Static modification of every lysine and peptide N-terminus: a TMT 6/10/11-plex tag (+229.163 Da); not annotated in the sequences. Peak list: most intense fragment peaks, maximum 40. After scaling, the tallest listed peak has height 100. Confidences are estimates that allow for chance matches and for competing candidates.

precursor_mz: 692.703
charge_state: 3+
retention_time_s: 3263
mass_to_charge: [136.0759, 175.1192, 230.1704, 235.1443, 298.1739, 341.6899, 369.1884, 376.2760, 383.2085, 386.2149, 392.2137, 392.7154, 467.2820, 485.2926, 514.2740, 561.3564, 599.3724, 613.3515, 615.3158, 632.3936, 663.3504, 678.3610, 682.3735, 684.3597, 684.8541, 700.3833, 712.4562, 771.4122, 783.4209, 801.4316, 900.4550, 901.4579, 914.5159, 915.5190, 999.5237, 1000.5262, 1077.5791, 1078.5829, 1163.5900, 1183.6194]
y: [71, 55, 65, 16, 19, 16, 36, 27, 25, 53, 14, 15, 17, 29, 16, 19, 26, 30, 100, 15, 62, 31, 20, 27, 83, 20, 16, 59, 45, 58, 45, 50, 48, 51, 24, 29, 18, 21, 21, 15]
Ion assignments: y1 +R 175.1192, y3 +PN 386.2149, y4 +Q 514.2740, y7 +GSL 771.4122, y8 +E 900.4550, y9 +V 999.5237, b3 +GPT 485.2926, b4 +Q 613.3515, b5 +S 700.3833, b6 +T 801.4316, b7 +L 914.5159, b8 +Y 1077.5791, y3-NH3 369.1884, b3-H2O 467.2820, b5-H2O 682.3735, b6-H2O 783.4209, Y immonium 136.0759, cleaved tag 230.1704, y8 isotope 901.4579, b7 isotope 915.5190, y9 isotope 1000.5262, b8 isotope 1078.5829
Best match: GPTQSTLYVEGSLQPNR, probability 99%
PTMs: only the fixed ones | Chemical formula: C87[13C]4H147N24[15N]O30 | Calculated mass: 2075.0850 Da | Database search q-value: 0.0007 | Stretches of unproven order: G1-T3, G11-L13, P15-N16

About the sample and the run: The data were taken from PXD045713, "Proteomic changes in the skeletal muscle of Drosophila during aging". The sample is from Drosophila melanogaster. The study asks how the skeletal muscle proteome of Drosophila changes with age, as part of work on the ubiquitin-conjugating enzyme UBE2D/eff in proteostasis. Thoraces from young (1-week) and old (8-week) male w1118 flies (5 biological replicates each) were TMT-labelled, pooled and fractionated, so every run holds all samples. The sample: run type: fraction series; strain: w1118; material: thorax (skeletal muscle), male; mixed conditions: age 1 week and 8 weeks; fraction: 15. For digestion, trypsin was used. Instrument: Orbitrap Fusion (fragmentation by HCD).